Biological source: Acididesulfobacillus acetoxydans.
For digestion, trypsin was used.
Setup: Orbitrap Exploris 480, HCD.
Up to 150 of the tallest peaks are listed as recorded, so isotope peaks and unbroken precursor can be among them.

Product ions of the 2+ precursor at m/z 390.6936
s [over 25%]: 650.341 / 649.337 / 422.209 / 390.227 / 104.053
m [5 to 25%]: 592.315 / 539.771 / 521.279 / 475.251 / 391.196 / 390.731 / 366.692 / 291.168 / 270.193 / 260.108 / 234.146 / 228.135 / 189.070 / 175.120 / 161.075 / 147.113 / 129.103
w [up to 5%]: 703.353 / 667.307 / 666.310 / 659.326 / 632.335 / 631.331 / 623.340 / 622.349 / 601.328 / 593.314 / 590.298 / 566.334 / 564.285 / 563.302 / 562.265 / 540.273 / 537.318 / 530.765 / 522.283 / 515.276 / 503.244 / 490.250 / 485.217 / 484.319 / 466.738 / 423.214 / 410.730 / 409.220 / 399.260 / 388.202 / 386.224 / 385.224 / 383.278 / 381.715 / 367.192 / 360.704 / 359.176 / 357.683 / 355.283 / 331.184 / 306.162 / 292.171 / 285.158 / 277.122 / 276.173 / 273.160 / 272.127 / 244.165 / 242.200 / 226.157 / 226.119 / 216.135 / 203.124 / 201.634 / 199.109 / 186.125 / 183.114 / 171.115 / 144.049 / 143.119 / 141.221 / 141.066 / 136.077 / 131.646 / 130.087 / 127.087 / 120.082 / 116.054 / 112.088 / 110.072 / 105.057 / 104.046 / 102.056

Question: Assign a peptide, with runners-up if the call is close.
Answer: {"MGAVMGSK": "99%"}

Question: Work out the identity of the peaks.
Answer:
649.337,y7
104.053,imm M
422.209,y4
650.341,y7 13C
291.168,y3
592.315,y6
189.070,b2
129.103,y1-H2O
521.279,y5
260.108,b3
228.135,int. GAV
234.146,y2
161.075,a2
147.113,y1
631.331,y7-H2O
143.119,int. AV-CO
593.314,y6 13C
423.214,y4 13C
522.283,y5 13C
130.087,y1-NH3
216.135,y2-H2O
331.184,a4
171.115,int. AV
105.057,imm M 13C
273.160,y3-H2O
359.176,b4
292.171,y3 13C
632.335,y7-H2O 13C